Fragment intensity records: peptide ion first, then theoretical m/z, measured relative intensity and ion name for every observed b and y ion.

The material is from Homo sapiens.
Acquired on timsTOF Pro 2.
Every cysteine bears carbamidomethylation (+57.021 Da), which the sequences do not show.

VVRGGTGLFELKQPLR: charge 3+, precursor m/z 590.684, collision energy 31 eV
385.256 605 y3
513.314 519 y4
515.806 765 y8^2
565.322 519 b11^2
570.336 417 b6
627.357 531 b7
629.369 999 b12^2
641.409 725 y5
679.893 211 y12^2
693.399 445 b13^2
740.441 422 b8
741.925 691 b14^2
754.493 405 y6
883.536 223 y7
887.510 126 b9
1016.552 274 b10
1030.604 354 y8
1129.636 337 b11

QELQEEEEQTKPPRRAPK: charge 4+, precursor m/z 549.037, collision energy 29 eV
411.259 445 y7^2
499.251 333 b4
525.830 826 y9^2
589.859 453 y10^2
628.294 317 b5
654.381 148 y11^2
718.902 999 y12^2
757.336 349 b6
783.423 301 y13^2
847.945 465 y14^2
886.379 197 b7
911.974 369 y15^2

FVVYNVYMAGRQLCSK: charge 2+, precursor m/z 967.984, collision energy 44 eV
247.144 810 b2
346.213 574 b3
394.175 606 y3
722.387 999 b6
791.419 393 y6
848.441 370 y7
885.451 889 b7
919.478 684 y8
1050.518 433 y9
1087.528 779 b9
1213.582 535 y10

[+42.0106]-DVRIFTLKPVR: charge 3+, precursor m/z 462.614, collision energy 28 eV
306.713 210 y5^2
371.240 327 y3
387.711 344 b6^2
413.214 19 b3
444.253 77 b7^2
499.335 999 y4
508.300 62 b8^2
606.361 92 b10^2
612.419 235 y5
614.898 111 y10^2
673.367 88 b5
713.467 81 y6
774.414 719 b6
860.535 7 y7
887.499 61 b7
1015.594 36 b8

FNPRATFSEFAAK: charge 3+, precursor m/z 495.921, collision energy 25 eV
262.119 187 b2
289.187 172 y3
326.669 169 y6^2
344.182 224 b6^2
417.716 235 b7^2
436.255 236 y4
461.233 226 b8^2
565.298 162 y5
612.822 999 y11^2
634.807 171 b11^2
652.330 423 y6
669.844 473 y12^2
670.325 169 b12^2
687.357 137 b6
799.398 137 y7
834.426 215 b7
900.446 133 y8
921.458 140 b8